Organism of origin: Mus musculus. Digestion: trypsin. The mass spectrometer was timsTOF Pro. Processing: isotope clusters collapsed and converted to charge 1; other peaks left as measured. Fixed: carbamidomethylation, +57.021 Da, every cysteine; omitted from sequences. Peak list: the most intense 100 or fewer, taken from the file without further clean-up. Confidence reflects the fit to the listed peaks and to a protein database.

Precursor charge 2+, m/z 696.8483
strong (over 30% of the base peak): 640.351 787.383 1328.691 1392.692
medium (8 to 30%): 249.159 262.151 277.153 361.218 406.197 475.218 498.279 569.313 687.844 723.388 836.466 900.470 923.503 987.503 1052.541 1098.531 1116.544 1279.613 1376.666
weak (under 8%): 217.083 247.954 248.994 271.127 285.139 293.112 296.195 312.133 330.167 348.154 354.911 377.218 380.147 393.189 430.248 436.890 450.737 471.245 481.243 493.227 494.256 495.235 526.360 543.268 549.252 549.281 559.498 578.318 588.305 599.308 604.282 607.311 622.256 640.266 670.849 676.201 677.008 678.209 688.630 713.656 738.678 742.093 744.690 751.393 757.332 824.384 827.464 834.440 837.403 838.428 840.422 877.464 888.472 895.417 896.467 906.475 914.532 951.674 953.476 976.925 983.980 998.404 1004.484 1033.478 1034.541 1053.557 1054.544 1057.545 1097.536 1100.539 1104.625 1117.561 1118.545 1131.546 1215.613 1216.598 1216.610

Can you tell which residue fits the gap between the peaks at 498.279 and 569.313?
Taking the difference yields 71.034, in agreement with alanine (A), residue mass 71.037.

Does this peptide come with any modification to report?
Yes, the peptide bears oxidation on M6.

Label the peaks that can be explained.
- y2 +SR, 262.151
- y3 +V, 361.218
- y4 +H, 498.279
- y5 +A, 569.313
- y6 +A, 640.351
- y7 +M[Oxidation], 787.383
- y8 +L, 900.470
- y8^2, 450.737
- y9 +S, 987.503
- y9^2, 494.256
- y10 +E, 1116.544
- y11 +Y, 1279.613
- b2 +LY, 277.153
- b3 +E, 406.197
- b4 +S, 493.227
- b7 +LM[Oxidation]A, 824.384
- b8 +A, 895.417
- b10 +HV, 1131.546
- y7-CH4SO, 723.388
- y8-CH4SO, 836.466
- y9-CH4SO, 923.503
- y10-CH4SO, 1052.541
- y10-H2O, 1098.531
- y11-CH4SO, 1215.613
- b4-H2O, 475.218
- b5-H2O, 588.305
- a2, 249.159
- parent-H2O^2, 687.844
- parent, 1392.692
- internal-ES, 217.083
- internal-YE, 293.112
- internal-ESL, 330.167
- internal-YES, 380.147

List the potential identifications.
1. LYESLM[Oxidation]AAHVSR [confident, 99%]

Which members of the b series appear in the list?
b2, b3, b4, b7, b8 and b10.

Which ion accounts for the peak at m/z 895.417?
At m/z 895.417: b8, corresponding to the first 8 residues (LYESLMAA), charge 1+.

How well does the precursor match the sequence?
Compared with the calculated m/z (696.8506), the error amounts to -3.4 ppm.

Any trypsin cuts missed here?
The peptide contains none.